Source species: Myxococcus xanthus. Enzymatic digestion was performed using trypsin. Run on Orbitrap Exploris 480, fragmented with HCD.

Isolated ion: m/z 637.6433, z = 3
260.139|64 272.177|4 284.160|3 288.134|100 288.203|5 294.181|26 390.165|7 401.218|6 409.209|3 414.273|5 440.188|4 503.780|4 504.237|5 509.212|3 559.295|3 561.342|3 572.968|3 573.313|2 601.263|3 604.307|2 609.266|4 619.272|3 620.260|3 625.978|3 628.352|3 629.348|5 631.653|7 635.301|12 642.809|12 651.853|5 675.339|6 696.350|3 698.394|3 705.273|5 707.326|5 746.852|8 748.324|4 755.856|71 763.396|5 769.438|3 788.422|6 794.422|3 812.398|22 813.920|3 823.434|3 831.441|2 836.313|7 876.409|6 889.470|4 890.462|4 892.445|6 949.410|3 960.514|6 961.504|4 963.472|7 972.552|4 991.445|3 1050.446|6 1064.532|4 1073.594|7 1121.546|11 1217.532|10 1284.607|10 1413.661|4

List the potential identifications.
{"TWIPEYGTAEKPEDFK": "secure"}

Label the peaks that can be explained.
260.139 = a2; 288.134 = b2; 294.181 = y2; 390.165 = int(PEY); 401.218 = b3; 409.209 = y3; 504.237 = y13^3+; 619.272 = int(PEYGTA); 635.301 = y5; 642.809 = y11^2+; 707.326 = y12^2+; 746.852 = y13-H2O^2+; 755.856 = y13^2+; 763.396 = y6; 812.398 = y14^2+; 892.445 = y7; 963.472 = y8; 1064.532 = y9; 1121.546 = y10; 1284.607 = y11; 1413.661 = y12